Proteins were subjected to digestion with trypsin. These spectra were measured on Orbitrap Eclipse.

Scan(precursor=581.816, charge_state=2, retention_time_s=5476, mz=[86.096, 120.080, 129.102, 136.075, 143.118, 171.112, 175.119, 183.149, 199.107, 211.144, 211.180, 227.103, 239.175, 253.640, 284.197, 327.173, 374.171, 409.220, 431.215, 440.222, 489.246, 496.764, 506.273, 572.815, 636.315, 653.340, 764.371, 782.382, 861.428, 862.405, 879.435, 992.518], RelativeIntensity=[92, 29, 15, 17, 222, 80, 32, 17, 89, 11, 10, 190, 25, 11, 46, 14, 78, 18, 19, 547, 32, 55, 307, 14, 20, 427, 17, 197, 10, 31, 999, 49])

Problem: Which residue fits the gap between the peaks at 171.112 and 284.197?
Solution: For a gap of 113.085, the match is leucine or isoleucine (L/I), with residue mass 113.084.

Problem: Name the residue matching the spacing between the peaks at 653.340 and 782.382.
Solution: The residue mass of glutamate (E) is 129.043, which matches the gap of 129.042.

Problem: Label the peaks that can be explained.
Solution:
y1+ +R	175.119
y3+ +SF	409.220
y4+ +P	506.273
y5+ +F	653.340
y5++	327.173
y6+ +E	782.382
y7+ +P	879.435
y7++	440.222
y8+ +L	992.518
y8++	496.764
b2+ +GI	171.112
b3+ +L	284.197
y4-NH3+	489.246
y5-NH3+	636.315
y6-H2O+	764.371
y7-H2O+	861.428
y7-NH3+	862.405
y7-H2O++	431.215
a2+	143.118
parent-H2O++	572.815
int LP-CO	183.149
int PE-CO	199.107
int LP	211.144
int PE	227.103
int PEF	374.171
L/I immonium	86.096
F immonium	120.080

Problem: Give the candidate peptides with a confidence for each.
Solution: GILPEFPSFR
Reliability: near certain, 99%

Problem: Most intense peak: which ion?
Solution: That's y7+ at m/z 879.435, in other words the last 7 residues (PEFPSFR), charge 1+.